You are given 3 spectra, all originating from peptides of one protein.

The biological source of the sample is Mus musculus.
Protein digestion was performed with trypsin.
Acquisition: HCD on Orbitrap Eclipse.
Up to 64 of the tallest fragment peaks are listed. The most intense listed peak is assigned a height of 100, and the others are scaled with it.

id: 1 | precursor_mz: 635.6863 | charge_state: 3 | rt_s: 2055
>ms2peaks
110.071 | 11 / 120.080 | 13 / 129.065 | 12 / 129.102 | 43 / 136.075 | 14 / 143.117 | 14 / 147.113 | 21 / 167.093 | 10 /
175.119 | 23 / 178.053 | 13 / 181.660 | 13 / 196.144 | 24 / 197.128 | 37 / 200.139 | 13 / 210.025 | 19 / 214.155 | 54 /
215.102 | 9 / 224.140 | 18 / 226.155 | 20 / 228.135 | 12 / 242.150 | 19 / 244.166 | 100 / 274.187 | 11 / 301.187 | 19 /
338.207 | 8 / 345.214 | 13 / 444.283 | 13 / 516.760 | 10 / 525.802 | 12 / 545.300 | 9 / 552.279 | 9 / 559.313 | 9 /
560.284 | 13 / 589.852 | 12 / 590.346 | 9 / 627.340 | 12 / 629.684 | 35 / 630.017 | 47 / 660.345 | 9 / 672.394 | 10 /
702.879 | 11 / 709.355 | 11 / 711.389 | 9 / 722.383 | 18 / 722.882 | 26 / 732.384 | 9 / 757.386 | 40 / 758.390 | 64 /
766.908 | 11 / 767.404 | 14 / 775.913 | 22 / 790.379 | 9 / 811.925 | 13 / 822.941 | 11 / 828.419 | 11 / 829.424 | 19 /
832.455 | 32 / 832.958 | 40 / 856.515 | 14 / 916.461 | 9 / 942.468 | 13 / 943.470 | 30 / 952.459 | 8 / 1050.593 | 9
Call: QIIEQDKH(cam)ALLDVTPK (confidence 90%)
Peak labels: {"immonium H": 110.071, "y1-H2O": 129.102, "y1": 147.113, "a2": 214.155, "int DV": 215.102, "b2-H2O": 224.140, "y2-H2O": 226.155, "b2": 242.150, "y2": 244.166, "b3-NH3": 338.207, "y3": 345.214, "y4": 444.283, "b8-NH3(2+)": 516.760, "y9(2+)": 525.802, "b9-NH3(2+)": 552.279, "y5": 559.313, "y10(2+)": 589.852, "prec-H2O(3+)": 629.684, "prec-NH3(3+)": 630.017, "y6": 672.394, "y12-NH3(2+)": 702.879, "b6-H2O": 709.355, "y12(2+)": 711.389, "b12-H2O(2+)": 722.383, "b12-NH3(2+)": 722.882, "y13-H2O(2+)": 766.908, "y13-NH3(2+)": 767.404, "y13(2+)": 775.913, "b14-NH3(2+)": 822.941, "y14(2+)": 832.455, "y14(2+) iso1": 832.958, "y8": 856.515, "y9": 1050.593}

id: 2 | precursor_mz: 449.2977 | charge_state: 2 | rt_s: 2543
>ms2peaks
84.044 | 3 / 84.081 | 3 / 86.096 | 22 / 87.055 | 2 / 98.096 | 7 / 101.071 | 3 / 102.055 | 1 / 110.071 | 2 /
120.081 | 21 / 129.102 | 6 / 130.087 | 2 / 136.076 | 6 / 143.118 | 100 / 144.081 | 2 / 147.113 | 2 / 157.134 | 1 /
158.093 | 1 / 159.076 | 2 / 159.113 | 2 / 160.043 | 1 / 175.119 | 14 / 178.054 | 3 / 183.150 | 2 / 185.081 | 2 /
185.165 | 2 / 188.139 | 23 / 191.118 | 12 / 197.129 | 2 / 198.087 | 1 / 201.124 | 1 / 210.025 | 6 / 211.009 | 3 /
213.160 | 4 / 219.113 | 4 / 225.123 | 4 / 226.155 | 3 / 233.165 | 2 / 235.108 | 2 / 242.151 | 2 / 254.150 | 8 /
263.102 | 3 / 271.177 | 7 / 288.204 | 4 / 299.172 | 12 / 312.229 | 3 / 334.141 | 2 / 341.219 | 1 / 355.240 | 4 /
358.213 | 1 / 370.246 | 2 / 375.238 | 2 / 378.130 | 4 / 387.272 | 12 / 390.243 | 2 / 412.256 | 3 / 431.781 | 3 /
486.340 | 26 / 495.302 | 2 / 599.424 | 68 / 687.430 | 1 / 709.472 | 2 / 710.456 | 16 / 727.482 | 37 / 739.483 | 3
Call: (cam)-LQLVVLR (confidence 90%)
Peak labels: {"immonium Q-NH3": 84.044, "immonium L/I": 86.096, "immonium Q": 101.071, "a1": 143.118, "y1-NH3": 158.093, "y1": 175.119, "int LV-CO": 185.165, "int LV": 213.160, "int QL": 242.151, "a2": 271.177, "y2": 288.204, "b2": 299.172, "int LVV": 312.229, "int QLV": 341.219, "y3-NH3": 370.246, "y3": 387.272, "b3": 412.256, "y4": 486.340, "y5": 599.424, "y6-NH3": 710.456, "y6": 727.482}

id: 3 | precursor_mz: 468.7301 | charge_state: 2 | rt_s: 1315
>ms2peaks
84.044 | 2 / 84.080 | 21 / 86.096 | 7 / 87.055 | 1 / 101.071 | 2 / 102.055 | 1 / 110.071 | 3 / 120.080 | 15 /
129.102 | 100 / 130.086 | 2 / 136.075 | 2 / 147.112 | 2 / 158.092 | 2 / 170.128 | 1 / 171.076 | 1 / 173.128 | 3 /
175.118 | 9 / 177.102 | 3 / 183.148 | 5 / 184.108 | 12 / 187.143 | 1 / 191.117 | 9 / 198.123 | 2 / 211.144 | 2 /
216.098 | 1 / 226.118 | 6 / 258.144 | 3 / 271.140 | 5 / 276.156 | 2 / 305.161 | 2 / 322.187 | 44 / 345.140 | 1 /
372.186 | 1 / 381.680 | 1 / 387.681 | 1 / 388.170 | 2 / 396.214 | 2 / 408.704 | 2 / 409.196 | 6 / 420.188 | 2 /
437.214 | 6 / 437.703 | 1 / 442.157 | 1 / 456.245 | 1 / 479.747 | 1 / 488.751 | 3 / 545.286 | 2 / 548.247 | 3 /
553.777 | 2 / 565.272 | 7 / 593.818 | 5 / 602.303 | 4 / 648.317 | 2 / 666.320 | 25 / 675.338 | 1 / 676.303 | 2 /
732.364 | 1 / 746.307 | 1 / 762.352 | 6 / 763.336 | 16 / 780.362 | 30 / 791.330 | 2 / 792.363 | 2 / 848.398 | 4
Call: (cam)-VNTQDFR (confidence 90%)
Peak labels: {"immonium Q-NH3": 84.044, "immonium N": 87.055, "immonium Q": 101.071, "immonium F": 120.080, "a1": 129.102, "y1-NH3": 158.092, "y1": 175.118, "int NT": 216.098, "b2": 271.140, "y2-NH3": 305.161, "y2": 322.187, "int TQD": 345.140, "b3": 372.186, "y6-H2O(2+)": 381.680, "y3-NH3": 420.188, "y3": 437.214, "y4-NH3": 548.247, "y4": 565.272, "y5": 666.320, "y6-NH3": 763.336, "y6": 780.362}

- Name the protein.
  Tight junction protein 2 (Tjp2, Q9Z0U1).

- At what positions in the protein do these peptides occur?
  LQLVVLR (357-363), VNTQDFR (538-544), QIIEQDKHALLDVTPK (763-778).

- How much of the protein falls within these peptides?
  Residue count: 30 covered of 1167 total (3%).